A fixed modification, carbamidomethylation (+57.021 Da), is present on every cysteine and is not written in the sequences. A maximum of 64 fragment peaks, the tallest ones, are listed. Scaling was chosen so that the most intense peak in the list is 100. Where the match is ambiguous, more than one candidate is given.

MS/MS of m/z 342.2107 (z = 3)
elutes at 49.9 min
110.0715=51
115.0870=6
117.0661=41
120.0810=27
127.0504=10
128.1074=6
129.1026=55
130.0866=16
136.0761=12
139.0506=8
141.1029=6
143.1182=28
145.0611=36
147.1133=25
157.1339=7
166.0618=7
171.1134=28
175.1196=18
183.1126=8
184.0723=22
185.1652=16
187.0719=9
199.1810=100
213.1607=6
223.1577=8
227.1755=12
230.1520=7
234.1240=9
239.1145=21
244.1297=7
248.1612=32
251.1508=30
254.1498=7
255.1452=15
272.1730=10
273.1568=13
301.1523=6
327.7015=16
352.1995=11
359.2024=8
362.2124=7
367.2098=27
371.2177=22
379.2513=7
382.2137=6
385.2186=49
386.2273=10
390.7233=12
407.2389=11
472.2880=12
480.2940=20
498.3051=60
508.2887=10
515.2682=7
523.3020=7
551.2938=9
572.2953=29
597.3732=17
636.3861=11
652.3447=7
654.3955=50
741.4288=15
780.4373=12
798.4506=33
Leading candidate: LLGSGVLHTK
Estimated confidence: 0.99
PTMs: none | Formula: C46H81N13O13 | Monoisotopic mass: 1023.6077 Da | Precursor mass error: +2.5 ppm | Matched intensity: 75% | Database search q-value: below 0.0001 | Order not fixed by the main ion series: none
Peak labels: y(1) 147.1133 | y(2) 248.1612 | y(3) 385.2186 | y(4) 498.3051 | y(5) 597.3732 | y(6) 654.3955 | y(6)^2 327.7015 | y(7) 741.4288 | y(7)^2 371.2177 | y(8) 798.4506 | b(2) 227.1755 | y(1)-H2O 129.1026 | y(1)-NH3 130.0866 | y(2)-H2O 230.1520 | y(3)-H2O 367.2098 | y(4)-H2O 480.2940 | y(6)-H2O 636.3861 | y(7)-H2O^2 362.2124 | y(8)-H2O 780.4373 | y(8)-H2O^2 390.7233 | a(2) 199.1810 | internal GS-CO 117.0661 | internal GS-H2O 127.0504 | internal LG-CO 143.1182 | internal GS 145.0611 | internal LG 171.1134 | internal VL-CO 185.1652 | internal VL 213.1607 | internal LH-CO 223.1577 | internal HT 239.1145 | internal SGV 244.1297 | internal LH 251.1508 | internal GSGV 301.1523 | internal LHT 352.1995 | internal GVLH 407.2389 | immonium H 110.0715

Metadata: The sample is from Bombyx mori. Proteolytic enzyme: trypsin. Note that the data were acquired on Orbitrap Exploris 480 with HCD fragmentation.